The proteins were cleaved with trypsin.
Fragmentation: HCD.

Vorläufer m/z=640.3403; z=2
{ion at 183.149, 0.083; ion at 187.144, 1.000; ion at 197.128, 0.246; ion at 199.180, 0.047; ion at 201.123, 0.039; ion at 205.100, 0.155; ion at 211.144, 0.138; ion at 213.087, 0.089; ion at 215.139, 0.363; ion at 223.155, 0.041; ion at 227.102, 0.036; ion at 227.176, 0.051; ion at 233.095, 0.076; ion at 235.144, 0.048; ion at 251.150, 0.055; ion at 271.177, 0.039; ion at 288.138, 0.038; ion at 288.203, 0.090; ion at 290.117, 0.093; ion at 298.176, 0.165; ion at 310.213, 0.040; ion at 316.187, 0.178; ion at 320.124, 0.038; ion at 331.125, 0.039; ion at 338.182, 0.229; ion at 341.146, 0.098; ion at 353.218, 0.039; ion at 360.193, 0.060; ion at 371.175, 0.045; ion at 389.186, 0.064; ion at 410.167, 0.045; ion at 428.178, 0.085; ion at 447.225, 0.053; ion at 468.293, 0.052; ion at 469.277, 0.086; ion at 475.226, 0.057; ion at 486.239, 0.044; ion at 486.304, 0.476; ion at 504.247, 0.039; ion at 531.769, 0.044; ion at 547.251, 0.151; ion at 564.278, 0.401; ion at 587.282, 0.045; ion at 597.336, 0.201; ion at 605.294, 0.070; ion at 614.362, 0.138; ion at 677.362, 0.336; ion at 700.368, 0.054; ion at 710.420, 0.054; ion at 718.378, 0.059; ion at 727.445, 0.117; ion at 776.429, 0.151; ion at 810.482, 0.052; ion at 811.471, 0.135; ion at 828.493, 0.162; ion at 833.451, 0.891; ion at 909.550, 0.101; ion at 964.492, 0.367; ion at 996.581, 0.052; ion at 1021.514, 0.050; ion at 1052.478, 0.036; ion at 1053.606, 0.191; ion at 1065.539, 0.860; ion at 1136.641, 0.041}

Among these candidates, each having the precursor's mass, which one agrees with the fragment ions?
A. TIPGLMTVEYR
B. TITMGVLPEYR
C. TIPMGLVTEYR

Candidate B.

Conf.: almost certain, 99%
Ions assigned: 187.14 = a2, 833.45 = y7, 1065.54 = y9, 564.28 = y4, 964.49 = y8, 215.14 = b2, 677.36 = y5, 197.13 = b2-H2O, 338.18 = y2, 316.19 = b3, 298.18 = b3-H2O, 205.10 = internal TM-CO, 776.43 = y6, 547.25 = y4-NH3, 211.14 = internal LP, 290.12 = internal TMG, 183.15 = internal LP-CO, 233.10 = internal TM, 389.19 = internal TMGV, 447.23 = b4, 486.24 = b5-H2O, 310.21 = internal VLP, 504.25 = b5, 288.14 = internal MGV, 227.10 = internal PE